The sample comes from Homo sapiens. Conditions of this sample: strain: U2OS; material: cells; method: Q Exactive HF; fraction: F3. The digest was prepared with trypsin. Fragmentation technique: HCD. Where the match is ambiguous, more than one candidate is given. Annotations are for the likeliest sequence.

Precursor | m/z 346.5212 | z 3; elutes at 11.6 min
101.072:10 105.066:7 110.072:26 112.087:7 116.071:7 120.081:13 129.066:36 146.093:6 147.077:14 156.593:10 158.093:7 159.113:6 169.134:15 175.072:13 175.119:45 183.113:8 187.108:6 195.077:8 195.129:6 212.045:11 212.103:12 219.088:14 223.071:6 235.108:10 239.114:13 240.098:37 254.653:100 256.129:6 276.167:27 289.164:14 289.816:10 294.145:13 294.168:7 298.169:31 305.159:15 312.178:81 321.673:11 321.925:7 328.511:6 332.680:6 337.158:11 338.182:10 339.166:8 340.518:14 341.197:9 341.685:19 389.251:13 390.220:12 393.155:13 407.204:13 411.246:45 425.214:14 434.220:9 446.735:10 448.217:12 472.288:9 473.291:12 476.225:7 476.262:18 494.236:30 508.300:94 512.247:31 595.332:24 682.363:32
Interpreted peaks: 101.072 (a1+) | 110.072 (Imm-H) | 112.087 (Imm-R-NH3) | 147.077 (int SS-CO) | 156.593 (y2++) | 158.093 (y1-NH3+) | 159.113 (int VS-CO) | 175.072 (int SS) | 175.119 (y1+) | 187.108 (int VS) | 239.114 (b2-H2O+) | 240.098 (b2-NH3+) | 254.653 (y4++) | 289.164 (y5-H2O++) | 294.168 (y2-H2O+) | 298.169 (y5++) | 312.178 (y2+) | 332.680 (y6-H2O++) | 338.182 (b3-H2O+) | 339.166 (b3-NH3+) | 340.518 (precursor-H2O+++) | 341.685 (y6++) | 411.246 (y3+) | 425.214 (b4-H2O+) | 446.735 (y8-NH3++) | 508.300 (y4+) | 512.247 (b5-H2O+) | 595.332 (y5+) | 682.363 (y6+)
Peptide call: QQVSSPVHR [confident]
Modified residues: none | Formula: C43H72N16O14 | Precursor error: +0.4 ppm | Intensity explained: 64% | Bond coverage: 6 of 8 | Protein match: Zinc finger protein with KRAB and SCAN domains 2 (ZKSCAN2, Q63HK3) | Protein's organism: Homo sapiens | Precursor neutral mass: 1036.542 Da